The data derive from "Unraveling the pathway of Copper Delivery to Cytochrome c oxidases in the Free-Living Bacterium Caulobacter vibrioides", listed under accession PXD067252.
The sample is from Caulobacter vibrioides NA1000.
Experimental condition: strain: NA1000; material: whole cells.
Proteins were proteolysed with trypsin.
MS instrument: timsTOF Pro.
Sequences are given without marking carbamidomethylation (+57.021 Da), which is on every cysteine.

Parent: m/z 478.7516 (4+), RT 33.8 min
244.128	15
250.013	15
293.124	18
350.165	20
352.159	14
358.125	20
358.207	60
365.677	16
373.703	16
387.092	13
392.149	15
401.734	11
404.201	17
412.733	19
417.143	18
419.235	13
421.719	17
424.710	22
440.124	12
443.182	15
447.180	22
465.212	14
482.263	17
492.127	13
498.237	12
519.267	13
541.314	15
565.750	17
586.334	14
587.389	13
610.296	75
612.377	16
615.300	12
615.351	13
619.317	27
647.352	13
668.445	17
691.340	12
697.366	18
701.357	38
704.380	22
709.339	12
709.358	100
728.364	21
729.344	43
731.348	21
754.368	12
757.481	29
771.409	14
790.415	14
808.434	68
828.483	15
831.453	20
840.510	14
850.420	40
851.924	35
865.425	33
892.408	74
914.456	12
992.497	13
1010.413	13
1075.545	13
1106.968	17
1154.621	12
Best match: VICFRPPAYVVDHPNK [90%]
Theoretical neutral mass: 1910.9825 Da | Mass error: -2.7 ppm | Intensity explained: 28% | Species: Caulobacter vibrioides | Measured neutral mass: 1910.977 Da
Peak labels: y3 (358.207), y5 (610.296), y6 (709.358), y7 (808.434), y14^2+ (850.420), y2-17 (244.128), y6-18 (691.340), y7-18 (790.415), int. VDH (352.159)